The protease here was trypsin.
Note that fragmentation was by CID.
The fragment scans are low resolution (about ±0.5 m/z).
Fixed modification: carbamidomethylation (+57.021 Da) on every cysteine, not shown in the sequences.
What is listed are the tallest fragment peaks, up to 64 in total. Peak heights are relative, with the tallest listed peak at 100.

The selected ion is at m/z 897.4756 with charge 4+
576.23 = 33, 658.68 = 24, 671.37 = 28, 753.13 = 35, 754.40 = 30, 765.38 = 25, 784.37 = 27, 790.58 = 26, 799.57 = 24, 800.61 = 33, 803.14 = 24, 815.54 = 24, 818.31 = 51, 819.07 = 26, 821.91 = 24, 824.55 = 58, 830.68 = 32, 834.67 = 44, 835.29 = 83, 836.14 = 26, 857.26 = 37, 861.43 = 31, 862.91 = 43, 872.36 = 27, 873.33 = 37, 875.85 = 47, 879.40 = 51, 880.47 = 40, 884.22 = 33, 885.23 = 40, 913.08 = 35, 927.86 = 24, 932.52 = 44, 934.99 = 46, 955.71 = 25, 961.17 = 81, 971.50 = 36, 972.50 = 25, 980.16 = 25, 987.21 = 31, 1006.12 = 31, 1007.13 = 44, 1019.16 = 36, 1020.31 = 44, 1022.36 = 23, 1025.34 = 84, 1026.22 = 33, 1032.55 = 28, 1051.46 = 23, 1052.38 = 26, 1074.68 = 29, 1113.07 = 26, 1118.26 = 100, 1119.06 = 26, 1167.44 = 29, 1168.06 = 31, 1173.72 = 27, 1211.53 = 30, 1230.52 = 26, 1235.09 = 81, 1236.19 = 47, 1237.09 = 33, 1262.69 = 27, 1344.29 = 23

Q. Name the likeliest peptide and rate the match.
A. SDGLKGLYQGFSVSVQGIIIYRAAYFGVYDTAK
Probability correct: 99%

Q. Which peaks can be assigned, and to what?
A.
y7+	753.13
y16++	932.52
y17++	961.17
y18++	1025.34
y19++	1074.68
y20++	1118.26
y21++	1168.06
y22++	1211.53
b7+	671.37
b10+	1019.16
b24++	1262.69
b25++	1344.29
y24+++ or y15++	875.85

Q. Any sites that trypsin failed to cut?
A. Uncut after K5 and R22; total 2.